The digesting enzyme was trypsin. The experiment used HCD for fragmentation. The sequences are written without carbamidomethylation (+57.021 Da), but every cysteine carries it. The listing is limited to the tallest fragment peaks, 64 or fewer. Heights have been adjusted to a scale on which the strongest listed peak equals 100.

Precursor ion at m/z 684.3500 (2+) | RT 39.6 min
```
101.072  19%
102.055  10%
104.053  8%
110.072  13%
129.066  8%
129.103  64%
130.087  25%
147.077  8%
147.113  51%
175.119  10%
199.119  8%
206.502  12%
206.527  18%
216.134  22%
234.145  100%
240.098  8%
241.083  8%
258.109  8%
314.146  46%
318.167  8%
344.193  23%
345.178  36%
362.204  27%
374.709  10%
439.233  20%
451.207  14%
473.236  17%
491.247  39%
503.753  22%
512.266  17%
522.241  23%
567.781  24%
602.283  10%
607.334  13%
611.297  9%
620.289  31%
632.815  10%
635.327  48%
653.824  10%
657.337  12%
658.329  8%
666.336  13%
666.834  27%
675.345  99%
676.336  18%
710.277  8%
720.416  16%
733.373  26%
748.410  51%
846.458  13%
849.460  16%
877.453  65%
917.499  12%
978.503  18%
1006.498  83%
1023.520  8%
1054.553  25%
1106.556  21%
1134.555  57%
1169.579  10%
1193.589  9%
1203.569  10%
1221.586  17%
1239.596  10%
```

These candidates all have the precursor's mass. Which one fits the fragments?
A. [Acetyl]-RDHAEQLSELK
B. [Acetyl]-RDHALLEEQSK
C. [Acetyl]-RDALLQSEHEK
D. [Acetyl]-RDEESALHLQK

Answer: B ([Acetyl]-RDHALLEEQSK).

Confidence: very strong, 99%
Ion assignments:
* 101.072 = immonium Q
* 102.055 = immonium E
* 110.072 = immonium H
* 129.103 = y1-H2O
* 130.087 = y1-NH3
* 147.113 = y1
* 199.119 = b1
* 216.134 = y2-H2O
* 234.145 = y2
* 240.098 = int. EQ-H2O
* 258.109 = int. EQ
* 314.146 = b2
* 318.167 = b5^2
* 344.193 = y3-H2O
* 345.178 = y3-NH3
* 362.204 = y3
* 374.709 = b6^2
* 439.233 = b7^2
* 451.207 = b3
* 473.236 = y4-H2O
* 491.247 = y4
* 503.753 = b8^2
* 522.241 = b4
* 567.781 = b9^2
* 602.283 = y5-H2O
* 607.334 = a5
* 611.297 = b10^2
* 620.289 = y5
* 635.327 = b5
* 675.345 = precursor-H2O^2
* 720.416 = a6
* 733.373 = y6
* 748.410 = b6
* 846.458 = y7
* 849.460 = a7
* 877.453 = b7
* 917.499 = y8
* 978.503 = a8
* 1006.498 = b8
* 1054.553 = y9
* 1106.556 = a9
* 1134.555 = b9
* 1169.579 = y10
* 1193.589 = a10
* 1203.569 = b10-H2O
* 1221.586 = b10